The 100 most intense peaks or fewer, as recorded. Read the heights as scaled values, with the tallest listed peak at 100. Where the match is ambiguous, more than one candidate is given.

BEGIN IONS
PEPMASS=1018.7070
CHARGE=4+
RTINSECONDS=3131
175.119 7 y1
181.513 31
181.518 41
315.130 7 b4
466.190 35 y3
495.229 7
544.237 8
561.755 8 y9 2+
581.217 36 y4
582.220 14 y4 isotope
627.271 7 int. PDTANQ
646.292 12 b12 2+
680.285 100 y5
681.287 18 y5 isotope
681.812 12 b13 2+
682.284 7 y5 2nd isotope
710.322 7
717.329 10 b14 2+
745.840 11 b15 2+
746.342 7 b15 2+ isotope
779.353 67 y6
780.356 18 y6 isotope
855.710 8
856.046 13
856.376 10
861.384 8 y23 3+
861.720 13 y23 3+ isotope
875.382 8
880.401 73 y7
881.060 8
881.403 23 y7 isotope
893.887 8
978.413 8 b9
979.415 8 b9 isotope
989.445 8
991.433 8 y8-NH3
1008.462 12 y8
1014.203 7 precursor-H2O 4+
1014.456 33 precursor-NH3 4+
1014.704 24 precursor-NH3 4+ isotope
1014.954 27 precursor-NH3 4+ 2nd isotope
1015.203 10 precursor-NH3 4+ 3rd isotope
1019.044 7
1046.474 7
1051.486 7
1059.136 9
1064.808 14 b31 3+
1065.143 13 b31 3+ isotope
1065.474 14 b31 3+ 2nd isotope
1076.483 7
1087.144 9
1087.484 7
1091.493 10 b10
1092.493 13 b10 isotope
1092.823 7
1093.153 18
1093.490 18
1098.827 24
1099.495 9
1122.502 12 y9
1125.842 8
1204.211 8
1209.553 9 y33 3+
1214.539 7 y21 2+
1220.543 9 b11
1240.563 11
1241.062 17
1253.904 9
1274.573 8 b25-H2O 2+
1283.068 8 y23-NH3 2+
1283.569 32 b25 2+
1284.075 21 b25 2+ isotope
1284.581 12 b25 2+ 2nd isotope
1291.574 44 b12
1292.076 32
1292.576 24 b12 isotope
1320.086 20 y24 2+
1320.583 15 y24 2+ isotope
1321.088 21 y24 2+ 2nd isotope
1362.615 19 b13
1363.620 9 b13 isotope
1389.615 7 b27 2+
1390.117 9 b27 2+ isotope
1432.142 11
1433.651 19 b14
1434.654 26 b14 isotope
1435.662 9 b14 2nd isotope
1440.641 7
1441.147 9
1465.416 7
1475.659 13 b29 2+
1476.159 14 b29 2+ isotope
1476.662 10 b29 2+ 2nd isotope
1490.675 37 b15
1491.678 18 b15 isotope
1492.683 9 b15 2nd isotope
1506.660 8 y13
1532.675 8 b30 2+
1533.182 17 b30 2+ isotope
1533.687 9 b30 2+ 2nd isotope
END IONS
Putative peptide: AGADMFTFHLEAAAGPGPDDWHALSPDTANQTVVDMC[Carbamidomethyl]R
Reliability: near certain, 99%
Formula: C175H259N49O58S3 | Error: +0.1 ppm | Bond coverage: 20 of 37 | Precursor neutral mass: 4070.799 Da | Order not shown by the fragments: A1-D4, F6-H9, P16-G17, P18-S25, P26-D27, T28-A29, M36-C37

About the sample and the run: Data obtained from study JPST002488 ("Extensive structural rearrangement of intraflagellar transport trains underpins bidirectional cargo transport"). Sample organism: Chlamydomonas reinhardtii. Proteolytic enzyme: trypsin. The instrument used was Orbitrap Eclipse.